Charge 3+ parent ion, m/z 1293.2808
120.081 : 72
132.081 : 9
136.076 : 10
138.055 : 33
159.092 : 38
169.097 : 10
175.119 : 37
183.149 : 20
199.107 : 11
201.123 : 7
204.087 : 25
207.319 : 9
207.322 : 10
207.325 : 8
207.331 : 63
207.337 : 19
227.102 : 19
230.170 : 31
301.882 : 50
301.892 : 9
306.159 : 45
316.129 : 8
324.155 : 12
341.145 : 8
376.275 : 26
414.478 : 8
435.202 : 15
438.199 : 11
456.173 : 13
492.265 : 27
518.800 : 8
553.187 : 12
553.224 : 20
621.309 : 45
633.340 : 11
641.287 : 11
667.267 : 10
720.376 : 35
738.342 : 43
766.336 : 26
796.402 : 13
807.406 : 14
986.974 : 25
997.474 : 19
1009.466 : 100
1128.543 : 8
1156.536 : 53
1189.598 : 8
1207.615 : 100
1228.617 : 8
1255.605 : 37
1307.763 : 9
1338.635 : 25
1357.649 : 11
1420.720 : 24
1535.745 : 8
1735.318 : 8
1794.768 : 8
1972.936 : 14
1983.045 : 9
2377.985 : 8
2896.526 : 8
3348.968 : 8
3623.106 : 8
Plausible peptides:
  [TMT6plex]-FDEVSSDFVTFSWEPPENDGGVPISNYVVEMR - almost certain, 99%
Molecular formula: C172[13C]4H254N39[15N]O57S
Calculated monoisotopic mass: 3876.8032 Da
Error: +4.5 ppm
Protein match: Titin (Ttn, A2ASS6)
Position in protein: 22957-22988
Order taken from the database: F1-D2, S6-D7, T10-E14, P15-N18, G20-V22, P23-I24, S25-N26
Peak assignments:
120.081 Imm-F
136.076 Imm-Y
159.092 Imm-W
175.119 y1
199.107 internal EP-CO
201.123 internal VT
227.102 internal EP
230.170 cleaved tag
306.159 y2
316.129 internal WE
324.155 internal EPP
341.145 internal PEN
435.202 y3
438.199 internal PPEN
456.173 internal PEND
492.265 b2
553.224 internal PPEND
621.309 b3
633.340 y5
720.376 b4
796.402 y6
807.406 b5
986.974 y18²⁺
997.474 y8
1009.466 b7
1128.543 a8
1156.536 b8
1189.598 y10-H2O
1207.615 y10
1255.605 b9
1338.635 b10-H2O
1420.720 y13
1535.745 y14
1972.936 y18

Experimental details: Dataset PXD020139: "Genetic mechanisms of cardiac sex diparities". The sample material stems from Mus musculus. Conditions of this sample: material: heart; mixed conditions: sexes and strains or genotypes in one TMT set; fraction: 3. The protein sample was treated with trypsin for digestion. Instrument: Q Exactive HF, HCD.